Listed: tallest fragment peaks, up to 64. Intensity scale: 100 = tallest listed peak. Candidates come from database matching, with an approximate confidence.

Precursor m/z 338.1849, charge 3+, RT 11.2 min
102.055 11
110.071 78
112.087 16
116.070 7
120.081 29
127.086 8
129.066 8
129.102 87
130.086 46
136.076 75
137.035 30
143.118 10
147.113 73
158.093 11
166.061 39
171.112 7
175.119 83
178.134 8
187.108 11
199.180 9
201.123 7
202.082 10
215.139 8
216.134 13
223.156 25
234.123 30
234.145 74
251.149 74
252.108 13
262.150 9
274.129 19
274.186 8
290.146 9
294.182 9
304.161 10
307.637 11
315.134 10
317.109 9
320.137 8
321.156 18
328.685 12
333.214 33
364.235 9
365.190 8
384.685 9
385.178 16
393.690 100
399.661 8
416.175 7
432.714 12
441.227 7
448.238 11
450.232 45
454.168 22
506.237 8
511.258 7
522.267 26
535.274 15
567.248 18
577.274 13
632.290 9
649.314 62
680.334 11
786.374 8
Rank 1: ILHNSDVSK
Match probability: 0.99
Other possibilities: n/a
Mods: none
Error: -2.0 ppm
Matched intensity: 60%
Stretches of unproven order: none
Annotation: y7++ (393.690); y1-H2O (129.102); H immonium (110.071); y2 (234.145); int. LH (251.149); y1 (147.113); y6 (649.314); y1-NH3 (130.086); y8++ (450.232); y3 (333.214); int. LH-CO (223.156); int. HNSD (454.168); y7-NH3++ (385.178); y5 (535.274); y2-H2O (216.134); int. HN (252.108); b6 (680.334); int. VS (187.108); y4 (448.238); int. NS (202.082); y6-NH3 (632.290); b3 (364.235); y7-H2O++ (384.685); a2 (199.180); int. NSD (317.109); y7 (786.374); int. LHN (365.190); int. NSDV (416.175); y8-H2O++ (441.227)

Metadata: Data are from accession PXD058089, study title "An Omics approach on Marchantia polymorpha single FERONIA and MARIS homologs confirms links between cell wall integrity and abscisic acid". Sample species: Marchantia polymorpha. Sample details: run type: fraction series; material: thallus with rhizoids; pooled conditions: Tak-1, Tak-2, Mpfer-1, Mpmri-1; extract: strong cation exchange fractionation; fraction: SCX fraction 8. The proteins had been digested by trypsin. Acquisition: HCD on Q Exactive Plus.